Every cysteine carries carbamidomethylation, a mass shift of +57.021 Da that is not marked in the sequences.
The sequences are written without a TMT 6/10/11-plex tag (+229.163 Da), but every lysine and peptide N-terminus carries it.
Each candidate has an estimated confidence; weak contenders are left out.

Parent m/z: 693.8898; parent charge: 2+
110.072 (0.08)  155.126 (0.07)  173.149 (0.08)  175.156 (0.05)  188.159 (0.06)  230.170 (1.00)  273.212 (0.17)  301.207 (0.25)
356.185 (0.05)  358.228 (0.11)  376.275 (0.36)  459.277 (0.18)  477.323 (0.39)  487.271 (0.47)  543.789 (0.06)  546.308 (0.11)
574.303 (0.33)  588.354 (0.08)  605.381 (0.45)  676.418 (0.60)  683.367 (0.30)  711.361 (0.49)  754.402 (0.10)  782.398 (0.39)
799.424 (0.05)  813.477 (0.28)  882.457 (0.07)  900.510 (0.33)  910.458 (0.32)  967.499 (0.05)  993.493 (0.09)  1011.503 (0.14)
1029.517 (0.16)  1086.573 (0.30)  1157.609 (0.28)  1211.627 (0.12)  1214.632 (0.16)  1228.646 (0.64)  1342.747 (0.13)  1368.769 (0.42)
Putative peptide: AGESHAQTK
Confidence: 0.99
Mods: only the fixed ones
Molecular formula: C53[13C]8H101N15[15N]2O19
Error: -1.3 ppm
Explained intensity: 77%
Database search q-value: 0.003
Neutral mass: 1385.765 Da
Order taken from the database: none
Identified fragments:
110.072 (0.08)[H immonium]  155.126 (0.07)[none]  173.149 (0.08)[none]  175.156 (0.05)[none]  188.159 (0.06)[none]  230.170 (1.00)[cleaved tag]  273.212 (0.17)[a1]  301.207 (0.25)[b1]
356.185 (0.05)[b5++]  358.228 (0.11)[b2]  376.275 (0.36)[y1]  459.277 (0.18)[a3]  477.323 (0.39)[y2]  487.271 (0.47)[b3]  543.789 (0.06)[y8++]  546.308 (0.11)[a4]
574.303 (0.33)[b4]  588.354 (0.08)[y3-NH3]  605.381 (0.45)[y3]  676.418 (0.60)[y4]  683.367 (0.30)[a5]  711.361 (0.49)[b5]  754.402 (0.10)[a6]  782.398 (0.39)[b6]
799.424 (0.05)[none]  813.477 (0.28)[y5]  882.457 (0.07)[a7]  900.510 (0.33)[y6]  910.458 (0.32)[b7]  967.499 (0.05)[none]  993.493 (0.09)[b8-H2O]  1011.503 (0.14)[b8]
1029.517 (0.16)[none]  1086.573 (0.30)[y8]  1157.609 (0.28)[none]  1211.627 (0.12)[none]  1214.632 (0.16)[none]  1228.646 (0.64)[none]  1342.747 (0.13)[none]  1368.769 (0.42)[none]

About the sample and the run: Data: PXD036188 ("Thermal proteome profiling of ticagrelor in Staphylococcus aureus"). The biological source of the sample is Staphylococcus aureus. Conditions of this sample: tmt mix: ticagrelor doses and temperatures (2D thermal proteome profiling). Protease for the digest: trypsin. MS/MS acquired on Q Exactive.